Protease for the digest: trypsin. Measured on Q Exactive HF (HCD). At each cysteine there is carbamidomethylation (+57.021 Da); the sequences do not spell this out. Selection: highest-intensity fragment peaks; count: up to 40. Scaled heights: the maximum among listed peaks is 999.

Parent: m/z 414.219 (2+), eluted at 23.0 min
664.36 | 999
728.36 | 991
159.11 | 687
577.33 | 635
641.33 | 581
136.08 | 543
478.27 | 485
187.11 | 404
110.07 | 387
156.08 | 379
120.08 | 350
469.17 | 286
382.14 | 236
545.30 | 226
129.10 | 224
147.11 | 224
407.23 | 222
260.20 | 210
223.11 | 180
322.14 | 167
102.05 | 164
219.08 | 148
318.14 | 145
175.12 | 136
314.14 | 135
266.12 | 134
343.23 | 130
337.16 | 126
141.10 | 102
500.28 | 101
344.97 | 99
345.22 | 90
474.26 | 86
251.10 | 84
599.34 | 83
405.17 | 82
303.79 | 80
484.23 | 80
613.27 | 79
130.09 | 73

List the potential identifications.
1) VSYAM(ox)IK (0.99)

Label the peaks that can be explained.
y1 +K (147.11) | y2 +I (260.20) | y3 +M(ox) (407.23) | y4 +A (478.27) | y5 +Y (641.33) | y6 +S (728.36) | b2 +VS (187.11) | y1-H2O (129.10) | y1-NH3 (130.09) | y3-CH4SO (343.23) | y5-CH4SO (577.33) | y6-CH4SO (664.36) | a2 (159.11) | internal AM(ox) (219.08) | internal SY-CO (223.11) | internal SY (251.10) | internal SYA (322.14) | internal YAM(ox) (382.14) | internal SYAM(ox) (469.17) | Imm-Y (136.08)

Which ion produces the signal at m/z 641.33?
Ion: y5. m/z: 641.33. Corresponds to the last 5 residues (YAMIK), charge 1+.